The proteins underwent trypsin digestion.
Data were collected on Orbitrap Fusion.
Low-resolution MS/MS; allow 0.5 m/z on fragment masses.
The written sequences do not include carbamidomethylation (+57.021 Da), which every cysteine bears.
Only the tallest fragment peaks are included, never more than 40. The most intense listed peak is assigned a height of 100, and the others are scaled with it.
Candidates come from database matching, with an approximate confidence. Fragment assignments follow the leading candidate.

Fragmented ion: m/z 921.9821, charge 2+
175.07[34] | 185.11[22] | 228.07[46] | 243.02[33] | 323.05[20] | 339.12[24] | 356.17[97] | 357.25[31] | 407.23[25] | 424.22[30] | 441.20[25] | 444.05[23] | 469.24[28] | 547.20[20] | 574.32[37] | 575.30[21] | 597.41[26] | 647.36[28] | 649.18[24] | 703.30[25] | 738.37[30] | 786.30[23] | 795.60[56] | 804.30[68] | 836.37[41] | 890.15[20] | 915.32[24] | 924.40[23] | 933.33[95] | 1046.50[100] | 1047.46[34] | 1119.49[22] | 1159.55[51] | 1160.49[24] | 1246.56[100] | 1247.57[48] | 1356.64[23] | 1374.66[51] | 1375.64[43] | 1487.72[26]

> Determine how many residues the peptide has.
Residues: 17.

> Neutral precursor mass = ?
Take the m/z, subtract 1.00728, multiply what remains by 2, and you get 1841.950 Da.

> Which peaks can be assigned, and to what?
175.07 y1 +R
574.32 y6
703.30 y7 +E
804.30 y8 +T
933.33 y9 +E
1046.50 y10 +I
1159.55 y11 +L
1246.56 y12 +S
1374.66 y13 +Q
1487.72 y14 +L
228.07 b2 +IN
356.17 b3 +Q
469.24 b4 +L
597.41 b5 +Q
786.30 y8-H2O
915.32 y9-H2O
1356.64 y13-H2O
339.12 b3-NH3
441.20 a4
357.25 b3 iso1
1047.46 y10 iso1
1160.49 y11 iso1
1247.57 y12 iso1
1375.64 y13 iso1

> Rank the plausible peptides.
1. INQLQSLIETEGAAAER (0.99)

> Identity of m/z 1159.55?
The m/z 1159.55 peak is y11, meaning the last 11 residues (LIETEGAAAER), charge 1+.